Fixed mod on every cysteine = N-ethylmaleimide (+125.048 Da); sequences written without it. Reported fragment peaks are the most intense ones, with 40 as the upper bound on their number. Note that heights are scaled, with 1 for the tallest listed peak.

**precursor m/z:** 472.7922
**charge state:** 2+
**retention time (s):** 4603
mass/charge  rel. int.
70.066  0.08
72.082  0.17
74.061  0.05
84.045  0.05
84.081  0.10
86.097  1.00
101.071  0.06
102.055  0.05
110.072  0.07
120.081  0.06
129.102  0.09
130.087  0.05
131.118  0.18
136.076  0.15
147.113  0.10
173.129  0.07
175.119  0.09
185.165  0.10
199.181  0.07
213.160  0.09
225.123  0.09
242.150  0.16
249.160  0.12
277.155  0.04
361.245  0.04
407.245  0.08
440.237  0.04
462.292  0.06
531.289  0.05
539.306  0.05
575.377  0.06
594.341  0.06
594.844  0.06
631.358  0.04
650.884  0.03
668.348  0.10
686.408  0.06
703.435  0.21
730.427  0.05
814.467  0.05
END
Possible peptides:
1. LQQLTTIK, 99%
Calculated mass: 943.5702 Da
Precursor error: -0.4 ppm
Intensity explained: 56%
Taxon: Drosophila melanogaster
Measured neutral mass: 943.570 Da
Stretches of unproven order: L1-Q2, T6-I7
Peaks accounted for:
imm T 74.061
imm Q-NH3 84.045
imm K-NH3 84.081
imm L/I 86.097
imm Q 101.071
y1-H2O 129.102
y1-NH3 130.087
y1 147.113
b2-NH3 225.123
b2 242.150
y3 361.245
y7-H2O++ 407.245
y4 462.292
y5 575.377
y6-NH3 686.408
y6 703.435
y7-NH3 814.467

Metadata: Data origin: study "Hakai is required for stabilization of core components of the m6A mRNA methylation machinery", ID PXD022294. Source species: Drosophila melanogaster. For digestion, trypsin was used. Instrument used: Q Exactive Plus. Fragmentation used: HCD.